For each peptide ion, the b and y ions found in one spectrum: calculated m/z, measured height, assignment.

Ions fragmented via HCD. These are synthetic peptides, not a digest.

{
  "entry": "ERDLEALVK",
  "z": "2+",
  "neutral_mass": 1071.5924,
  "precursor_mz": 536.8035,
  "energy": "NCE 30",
  "productMz": [147.113, 246.181, 286.151, 322.156, 357.674, 359.265, 401.178, 414.217, 430.302, 472.282, 514.262, 559.345, 643.305, 672.429, 714.342, 787.456, 827.426, 926.494],
  "rel_int": [55, 32, 2, 1, 6, 4, 4, 6, 8, 20, 1, 1, 15, 2, 52, 4, 100, 52],
  "ion": ["y1+", "y2+", "b2+", "b5++", "b6++", "y3+", "b3+", "b7++", "y4+", "y8++", "b4+", "y5+", "b5+", "y6+", "b6+", "y7+", "b7+", "b8+"]
}

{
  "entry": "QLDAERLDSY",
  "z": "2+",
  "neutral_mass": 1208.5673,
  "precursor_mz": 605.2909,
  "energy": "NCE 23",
  "productMz": [182.081, 242.150, 269.113, 357.177, 357.182, 384.140, 427.206, 428.214, 471.238, 484.720, 497.224, 514.754, 541.262, 653.325, 782.368, 826.442, 853.405, 941.469, 968.432, 1028.501, 1081.516],
  "rel_int": [43, 25, 51, 4, 4, 6, 2, 2, 2, 6, 7, 15, 2, 25, 30, 4, 28, 12, 100, 6, 10],
  "ion": ["y1+", "b2+", "y2+", "b3+", "b6++", "y3+", "y7++", "b4+", "b8++", "y8++", "y4+", "b9++", "y9++", "y5+", "y6+", "b7+", "y7+", "b8+", "y8+", "b9+", "y9+"]
}

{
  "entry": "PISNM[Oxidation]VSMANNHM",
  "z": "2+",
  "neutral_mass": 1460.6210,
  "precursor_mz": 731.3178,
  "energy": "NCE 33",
  "productMz": [211.144, 287.117, 298.176, 412.219, 515.203, 559.254, 586.240, 717.281, 804.313, 903.381, 1050.417, 1251.491],
  "rel_int": [100, 52, 47, 21, 22, 19, 61, 24, 79, 61, 17, 51],
  "ion": ["b2+", "y2+", "b3+", "b4+", "y4+", "b5+", "y5+", "y6+", "y7+", "y8+", "y9+", "y11+"]
}

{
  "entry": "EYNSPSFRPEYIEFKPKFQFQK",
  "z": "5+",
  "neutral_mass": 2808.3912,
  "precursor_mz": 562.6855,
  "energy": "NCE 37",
  "productMz": [147.113, 275.171, 293.113, 422.240, 461.761, 525.808, 550.298, 599.343, 662.360, 663.864, 697.367, 711.382, 720.406, 740.393, 772.744, 825.462, 922.515, 1050.609],
  "rel_int": [49, 7, 12, 19, 50, 7, 10, 15, 6, 12, 34, 10, 9, 38, 12, 14, 100, 8],
  "ion": ["y1+", "y2+", "b2+", "y3+", "y7++", "y8++", "y4+", "y9++", "y15+++", "y10++", "y5+", "y16+++", "y11++", "y17+++", "y18+++", "y6+", "y7+", "y8+"]
}

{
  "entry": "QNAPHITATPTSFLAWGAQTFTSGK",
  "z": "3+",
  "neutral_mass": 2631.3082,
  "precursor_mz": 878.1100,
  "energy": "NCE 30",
  "productMz": [147.113, 204.134, 291.166, 392.214, 539.282, 610.307, 640.330, 661.342, 683.841, 740.383, 768.389, 775.902, 839.426, 868.941, 896.447, 897.452, 934.474, 1082.526, 1153.564, 1550.796],
  "rel_int": [8, 9, 13, 12, 9, 8, 26, 9, 10, 7, 13, 8, 23, 10, 100, 21, 34, 83, 54, 8],
  "ion": ["y1+", "y2+", "y3+", "y4+", "y5+", "b12++", "y6+", "b6+", "b13++", "b14++", "y7+", "b15++", "y8+", "b16++", "y9+", "b17++", "b9+", "y10+", "y11+", "b15+"]
}

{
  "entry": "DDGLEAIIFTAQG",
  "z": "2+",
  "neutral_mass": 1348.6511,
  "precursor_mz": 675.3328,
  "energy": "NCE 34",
  "productMz": [204.098, 231.061, 275.135, 288.083, 376.183, 401.167, 523.251, 530.209, 601.246, 714.330, 827.415],
  "rel_int": [51, 31, 35, 100, 19, 29, 16, 11, 74, 46, 16],
  "ion": ["y2+", "b2+", "y3+", "b3+", "y4+", "b4+", "y5+", "b5+", "b6+", "b7+", "b8+"]
}

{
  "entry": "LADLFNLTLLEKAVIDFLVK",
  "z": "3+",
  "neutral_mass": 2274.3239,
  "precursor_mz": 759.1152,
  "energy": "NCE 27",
  "productMz": [147.113, 185.128, 246.181, 300.155, 413.239, 506.334, 744.955, 801.497, 858.519, 904.550, 932.053, 988.595, 1046.109, 1081.627, 1274.772],
  "rel_int": [4, 40, 5, 72, 12, 9, 14, 13, 49, 10, 100, 18, 91, 37, 7],
  "ion": ["y1+", "b2+", "y2+", "b3+", "b4+", "y4+", "y13++", "y14++", "y15++", "y8+", "y16++", "y17++", "y18++", "y19++", "y11+"]
}

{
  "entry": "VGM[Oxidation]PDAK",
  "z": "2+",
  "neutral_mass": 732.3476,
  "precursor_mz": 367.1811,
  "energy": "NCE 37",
  "productMz": [147.113, 157.097, 218.150, 304.133, 333.177, 430.230, 634.286],
  "rel_int": [29, 20, 100, 3, 21, 75, 10],
  "ion": ["y1+", "b2+", "y2+", "b3+", "y3+", "y4+", "y6+"]
}

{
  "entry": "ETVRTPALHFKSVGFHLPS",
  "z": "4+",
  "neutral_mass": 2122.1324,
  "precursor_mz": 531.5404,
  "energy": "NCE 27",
  "productMz": [106.050, 203.103, 231.098, 316.187, 329.171, 378.206, 378.706, 419.224, 453.246, 456.919, 486.267, 486.269, 503.277, 559.803, 576.812, 587.315, 598.665, 600.314, 603.325, 628.333, 631.688, 641.020, 657.336, 665.371, 684.367, 684.375, 684.875, 720.393, 755.405, 756.404, 835.954, 843.436, 868.489, 904.484],
  "rel_int": [5, 100, 2, 7, 1, 1, 1, 5, 1, 1, 1, 1, 30, 4, 3, 1, 2, 3, 40, 10, 25, 50, 7, 4, 2, 2, 4, 2, 4, 1, 2, 2, 4, 3],
  "ion": ["y1+", "y2+", "b2+", "y3+", "y6++", "b7++", "y7++", "y11+++", "y4+", "y12+++", "b4+", "y9++", "b9++", "y10++", "b10++", "b5+", "y16+++", "y5+", "b16+++", "y11++", "y17+++", "b17+++", "y6+", "y18+++", "b6+", "b12++", "y12++", "y13++", "b7+", "y7+", "b15++", "y8+", "b8+", "b16++"]
}

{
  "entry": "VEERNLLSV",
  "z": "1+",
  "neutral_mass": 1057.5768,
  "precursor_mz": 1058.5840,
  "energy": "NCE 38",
  "productMz": [229.118, 358.161, 514.262, 628.305, 701.430, 741.389, 830.473, 854.473, 941.505, 959.516],
  "rel_int": [24, 13, 28, 13, 12, 8, 45, 11, 14, 100],
  "ion": ["b2+", "b3+", "b4+", "b5+", "y6+", "b6+", "y7+", "b7+", "b8+", "y8+"]
}